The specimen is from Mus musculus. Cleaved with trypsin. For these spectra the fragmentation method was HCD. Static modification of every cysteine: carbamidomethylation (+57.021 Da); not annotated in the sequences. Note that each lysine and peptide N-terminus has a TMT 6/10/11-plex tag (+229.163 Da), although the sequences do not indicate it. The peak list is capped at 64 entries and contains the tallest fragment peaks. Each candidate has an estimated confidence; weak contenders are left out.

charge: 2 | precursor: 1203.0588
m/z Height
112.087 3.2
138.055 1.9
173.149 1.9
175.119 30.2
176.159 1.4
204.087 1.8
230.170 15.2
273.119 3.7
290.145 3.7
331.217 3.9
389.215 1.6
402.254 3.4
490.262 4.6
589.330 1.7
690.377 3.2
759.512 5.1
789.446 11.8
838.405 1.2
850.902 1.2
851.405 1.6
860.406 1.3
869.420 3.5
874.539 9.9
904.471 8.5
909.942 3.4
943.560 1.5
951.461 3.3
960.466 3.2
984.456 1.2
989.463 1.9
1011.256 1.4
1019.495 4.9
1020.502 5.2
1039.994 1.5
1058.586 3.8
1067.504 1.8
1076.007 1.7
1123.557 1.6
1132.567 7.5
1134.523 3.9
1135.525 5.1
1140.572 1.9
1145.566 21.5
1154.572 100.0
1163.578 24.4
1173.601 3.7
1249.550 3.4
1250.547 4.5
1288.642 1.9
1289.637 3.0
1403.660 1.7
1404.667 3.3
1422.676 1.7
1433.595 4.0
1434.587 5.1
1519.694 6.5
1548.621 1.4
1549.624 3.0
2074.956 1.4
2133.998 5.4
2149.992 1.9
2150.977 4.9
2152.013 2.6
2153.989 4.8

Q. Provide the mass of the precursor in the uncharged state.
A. 2404.103 Da, which is the difference m/z − 1.00728 multiplied by 2.

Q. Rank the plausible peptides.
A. TAKDS[Phospho]DDDDDVTVTVDR (99%)

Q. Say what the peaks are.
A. Imm-R-NH3 112.087 | y1 175.119 | intact tag 230.170 | y2-NH3 273.119 | y2 290.145 | b1 331.217 | y3 389.215 | b2 402.254 | y4 490.262 | y5 589.330 | y6 690.377 | b3 759.512 | y7 789.446 | b4 874.539 | y8 904.471 | b5-H3PO4 943.560 | y9 1019.495 | y9 isotope 1020.502 | b6-H3PO4 1058.586 | y10 1134.523 | y10 isotope 1135.525 | y11 1249.550 | y11 isotope 1250.547 | b8-H3PO4 1288.642 | b8-H3PO4 isotope 1289.637 | b9-H3PO4 1403.660 | y13-H3PO4 1433.595 | y13-H3PO4 isotope 1434.587 | y14-H3PO4 1548.621

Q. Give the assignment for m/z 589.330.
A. The peak at m/z 589.330 comes from y5, that is, the last 5 residues (VTVDR), charge 1+.